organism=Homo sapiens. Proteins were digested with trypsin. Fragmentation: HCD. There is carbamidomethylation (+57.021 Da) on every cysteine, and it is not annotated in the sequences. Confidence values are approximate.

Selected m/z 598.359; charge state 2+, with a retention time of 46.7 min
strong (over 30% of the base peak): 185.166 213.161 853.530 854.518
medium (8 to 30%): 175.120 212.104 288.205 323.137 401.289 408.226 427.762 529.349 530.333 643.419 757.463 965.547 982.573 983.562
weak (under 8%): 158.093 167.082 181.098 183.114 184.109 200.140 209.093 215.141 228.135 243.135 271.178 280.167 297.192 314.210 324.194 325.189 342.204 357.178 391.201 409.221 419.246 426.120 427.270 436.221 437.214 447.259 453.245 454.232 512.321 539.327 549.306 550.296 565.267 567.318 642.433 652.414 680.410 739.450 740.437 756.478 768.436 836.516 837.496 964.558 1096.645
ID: VLEPNIQ(+0.98)LIR
Match probability: 0.60
Competing matches: VLEPN(+0.98)IQLIR (confidence 0.40)
Positional isomers that this scan does not fully resolve.
Measured neutral mass: 1194.703 Da
Peaks accounted for for the first candidate:
158.093: y1-NH3
175.120: y1
184.109: int(PN-CO)
185.166: a2
200.140: int(NI-CO)
212.104: int(PN)
213.161: b2
215.141: int(LE-CO)
228.135: int(NI)
243.135: int(LE)
271.178: y2-NH3
288.205: y2
314.210: a3
324.194: b3-H2O
325.189: int(PNI)
342.204: b3
357.178: int(NIQ(+0.98))
401.289: y3
419.246: y7-NH3^2
427.762: y7^2
454.232: int(LEPN)
512.321: y4-H2O
530.333: y4
567.318: int(PNIQ(+0.98)L)
643.419: y5
740.437: y6-NH3
757.463: y6
837.496: y7-NH3
854.518: y7
965.547: y8-H2O
983.562: y8
1096.645: y9